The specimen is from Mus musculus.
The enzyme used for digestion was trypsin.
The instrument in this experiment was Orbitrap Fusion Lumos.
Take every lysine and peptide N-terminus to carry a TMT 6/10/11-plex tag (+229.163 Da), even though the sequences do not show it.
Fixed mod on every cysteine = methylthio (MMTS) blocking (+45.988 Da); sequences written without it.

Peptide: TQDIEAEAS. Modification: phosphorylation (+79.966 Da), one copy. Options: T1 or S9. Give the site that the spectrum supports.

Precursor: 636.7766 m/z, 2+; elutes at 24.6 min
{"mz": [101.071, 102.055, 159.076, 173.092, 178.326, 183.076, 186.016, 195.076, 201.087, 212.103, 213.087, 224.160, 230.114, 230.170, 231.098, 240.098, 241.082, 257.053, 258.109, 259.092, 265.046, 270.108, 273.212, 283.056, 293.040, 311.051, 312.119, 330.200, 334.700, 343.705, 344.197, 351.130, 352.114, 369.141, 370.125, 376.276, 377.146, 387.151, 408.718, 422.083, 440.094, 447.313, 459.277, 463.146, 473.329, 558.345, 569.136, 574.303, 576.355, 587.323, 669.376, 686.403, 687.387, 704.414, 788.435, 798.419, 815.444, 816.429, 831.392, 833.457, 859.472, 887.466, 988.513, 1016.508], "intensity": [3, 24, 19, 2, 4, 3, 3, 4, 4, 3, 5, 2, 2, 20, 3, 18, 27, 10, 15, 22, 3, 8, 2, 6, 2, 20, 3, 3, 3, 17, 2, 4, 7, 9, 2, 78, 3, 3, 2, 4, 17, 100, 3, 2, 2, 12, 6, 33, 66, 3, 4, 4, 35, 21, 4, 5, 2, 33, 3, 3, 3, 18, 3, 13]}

Localization to S9 is in line with b3 at 574.303, b4 at 687.387 and b5 at 816.429; localization to T1 is not. Assigned site S9: TQDIEAEAS[Phospho].

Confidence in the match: 99%
Marked peaks: 186.016 (y1 +S[Phospho]); 257.053 (y2 +A); 459.277 (b2 +TQ); 574.303 (b3 +D); 687.387 (b4 +I); 816.429 (b5 +E); 887.466 (b6 +A); 1016.508 (b7 +E); 159.076 (y2-H3PO4); 669.376 (b4-H2O); 798.419 (b5-H2O); 788.435 (a5); 859.472 (a6); 988.513 (a7); 101.071 (imm(Q)); 102.055 (imm(E)); 230.170 (whole tag)